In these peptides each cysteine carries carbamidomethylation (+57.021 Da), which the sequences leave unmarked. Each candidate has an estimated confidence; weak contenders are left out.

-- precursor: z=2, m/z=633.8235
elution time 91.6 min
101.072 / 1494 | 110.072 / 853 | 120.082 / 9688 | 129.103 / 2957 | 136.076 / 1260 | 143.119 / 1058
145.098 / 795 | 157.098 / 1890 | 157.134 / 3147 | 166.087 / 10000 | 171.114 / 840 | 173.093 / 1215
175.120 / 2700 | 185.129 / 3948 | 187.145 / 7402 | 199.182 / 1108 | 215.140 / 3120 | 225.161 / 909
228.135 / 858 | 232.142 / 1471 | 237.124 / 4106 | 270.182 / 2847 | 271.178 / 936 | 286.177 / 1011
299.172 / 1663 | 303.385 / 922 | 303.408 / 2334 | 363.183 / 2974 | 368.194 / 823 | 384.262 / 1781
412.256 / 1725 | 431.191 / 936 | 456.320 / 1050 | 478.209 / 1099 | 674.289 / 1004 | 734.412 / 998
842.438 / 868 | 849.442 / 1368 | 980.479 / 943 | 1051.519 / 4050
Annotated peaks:
  166.09 y1 +F
  237.12 y2 +A
  185.13 b2 +LA
  299.17 b4 +GG
  412.26 b5 +L
  842.44 b9
  157.13 a2
  271.18 a4
  384.26 a5
  228.14 internal GGL
  431.19 internal STQN
  101.07 imm. Q
  120.08 imm. F
Assignment: LAGGLSTQNSTAF (prob. 99%)
Calculated monoisotopic mass: 1265.6252 Da
Source protein: AT02348p (UQCR-C2, Q9VV75)
Protein positions: 79-91
Taxon: Drosophila melanogaster
Neutral mass: 1265.632 Da
Peptide ends: one end was not made by the enzyme
Residues the ladder does not order: L1-A2, S6-N9, S10-T11

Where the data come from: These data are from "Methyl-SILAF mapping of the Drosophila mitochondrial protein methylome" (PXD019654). Taxon: Drosophila melanogaster. Proteolytic enzyme: trypsin. MS2 fragmentation method: HCD.